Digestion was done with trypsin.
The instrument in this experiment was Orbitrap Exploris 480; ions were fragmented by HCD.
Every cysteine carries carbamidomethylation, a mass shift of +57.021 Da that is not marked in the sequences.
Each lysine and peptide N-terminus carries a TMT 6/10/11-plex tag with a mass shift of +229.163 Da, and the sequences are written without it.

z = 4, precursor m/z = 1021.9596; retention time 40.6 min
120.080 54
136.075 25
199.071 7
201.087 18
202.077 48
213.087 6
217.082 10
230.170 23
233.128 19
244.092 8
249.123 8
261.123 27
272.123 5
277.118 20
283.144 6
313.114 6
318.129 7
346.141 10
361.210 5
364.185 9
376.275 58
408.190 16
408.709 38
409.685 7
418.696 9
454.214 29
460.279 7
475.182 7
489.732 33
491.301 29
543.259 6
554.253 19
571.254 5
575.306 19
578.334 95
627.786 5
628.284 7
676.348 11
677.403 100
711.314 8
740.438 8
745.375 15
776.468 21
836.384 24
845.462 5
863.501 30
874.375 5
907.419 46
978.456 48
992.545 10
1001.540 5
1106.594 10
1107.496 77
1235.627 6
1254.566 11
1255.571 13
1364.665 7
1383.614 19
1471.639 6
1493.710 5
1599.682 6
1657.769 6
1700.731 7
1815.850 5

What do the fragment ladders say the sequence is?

The precursor is at m/z 1021.9596, its charge is 4+, and its neutral mass is 4083.809 Da.

From a start of water plus a proton (19.018), the y ions read from the C-terminal end:
y1 376.275: +357.257 = K(+229.16)
y2 491.301: +115.026 = D
y3 578.334: +87.033 = S
y4 677.403: +99.069 = V
y5 776.468: +99.065 = V
y6 863.501: +87.033 = S
y7 992.545: +129.044 = E
y8 1106.594: +114.049 = N
y9 1235.627: +129.033 = E
y10 1364.665: +129.038 = E
y11 1493.710: +129.045 = E
Difference between MH+ and the last y ion: 2591.11 = a gap, left open

b series, reading in from the N-terminus, initial value a proton (1.007):
b1 361.210: +360.203 = M with the terminal +229.16
b2 460.279: +99.069 = V
b3 575.306: +115.027 = D
b4 676.348: +101.042 = T
b5 836.384: +160.036 = C(+57.02)
b6 907.419: +71.035 = A
b7 978.456: +71.037 = A
b8 1107.496: +129.040 = E
b9 1254.566: +147.070 = F
b10 1383.614: +129.048 = E
b12 1599.682: +216.068 = possibly D + T, or E + S
b13 1700.731: +101.049 = T

Across the two ladders, b 1700.731 to the complement of y 1493.710: 891.38 = a gap, left open

That gives MVDTCAAEFE[216.068 Da]T[891.38 Da]EEENESVVSDK; these steps do not settle the rest.

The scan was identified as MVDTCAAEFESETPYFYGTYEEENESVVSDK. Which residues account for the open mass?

216.068 Da is SE, whose residues add up to 216.075.
891.38 Da is PYFYGTY, whose residues add up to 891.380.
Calculated mass 4083.817 Da; observed 4083.809 Da.

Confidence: very high, 99%
Peaks accounted for:
376.28	y1
491.30	y2
578.33	y3
677.40	y4
776.47	y5
863.50	y6
992.55	y7
1106.59	y8
1235.63	y9
1364.67	y10
1493.71	y11
361.21	b1
460.28	b2
575.31	b3
676.35	b4
836.38	b5
907.42	b6
978.46	b7
1107.50	b8
1254.57	b9
1383.61	b10
1599.68	b12
1700.73	b13
199.07	int(DT-H2O)
201.09	int(AE)
217.08	int(DT)
233.13	int(PY-CO)
244.09	int(EN)
249.12	int(EF-CO)
261.12	int(PY)
272.12	int(AAE)
277.12	int(EF)
318.13	int(SET)
408.19	int(PYF)
571.25	int(PYFY)
120.08	imm F
136.08	imm Y
230.17	cleaved tag
1255.57	b9 isotope